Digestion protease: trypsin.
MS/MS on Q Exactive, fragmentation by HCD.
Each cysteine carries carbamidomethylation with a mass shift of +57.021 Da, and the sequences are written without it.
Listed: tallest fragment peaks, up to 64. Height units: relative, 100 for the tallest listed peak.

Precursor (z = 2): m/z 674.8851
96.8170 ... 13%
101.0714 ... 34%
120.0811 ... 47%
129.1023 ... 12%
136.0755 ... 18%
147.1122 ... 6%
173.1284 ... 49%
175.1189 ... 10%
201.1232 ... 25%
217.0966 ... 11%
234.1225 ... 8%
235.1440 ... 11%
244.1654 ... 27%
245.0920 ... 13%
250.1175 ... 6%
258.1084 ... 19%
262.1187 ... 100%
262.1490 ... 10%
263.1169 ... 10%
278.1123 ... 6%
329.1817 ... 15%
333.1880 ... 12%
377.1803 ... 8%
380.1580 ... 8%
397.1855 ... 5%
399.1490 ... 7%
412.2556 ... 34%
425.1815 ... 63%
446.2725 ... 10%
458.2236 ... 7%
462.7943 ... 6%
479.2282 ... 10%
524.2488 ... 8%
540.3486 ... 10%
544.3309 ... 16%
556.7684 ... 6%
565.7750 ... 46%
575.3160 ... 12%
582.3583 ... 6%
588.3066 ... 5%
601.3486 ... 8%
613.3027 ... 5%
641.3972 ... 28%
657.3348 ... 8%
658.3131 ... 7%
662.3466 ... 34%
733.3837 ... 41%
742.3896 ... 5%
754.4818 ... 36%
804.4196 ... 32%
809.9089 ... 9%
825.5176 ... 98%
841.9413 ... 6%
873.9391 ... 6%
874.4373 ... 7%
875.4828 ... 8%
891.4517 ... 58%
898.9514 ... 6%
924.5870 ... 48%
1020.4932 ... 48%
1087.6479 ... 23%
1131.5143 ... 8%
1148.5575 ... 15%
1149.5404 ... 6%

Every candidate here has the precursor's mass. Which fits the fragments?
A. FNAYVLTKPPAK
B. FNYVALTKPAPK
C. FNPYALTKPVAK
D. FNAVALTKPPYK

Pick B, FNYVALTKPAPK.

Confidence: 0.99
Fragment matches: 120.0811 is imm F, 129.1023 is y1-H2O+, 136.0755 is imm Y, 147.1122 is y1+, 234.1225 is a2+, 244.1654 is y2+, 245.0920 is b2-NH3+, 250.1175 is int(NY-CO), 262.1187 is b2+, 278.1123 is int(NY), 377.1803 is int(NYV), 397.1855 is a3+, 412.2556 is y4+, 425.1815 is b3+, 462.7943 is y9++, 524.2488 is b4+, 540.3486 is y5+, 544.3309 is y10++, 601.3486 is y11++, 641.3972 is y6+, 754.4818 is y7+, 825.5176 is y8+, 924.5870 is y9+, 1087.6479 is y10+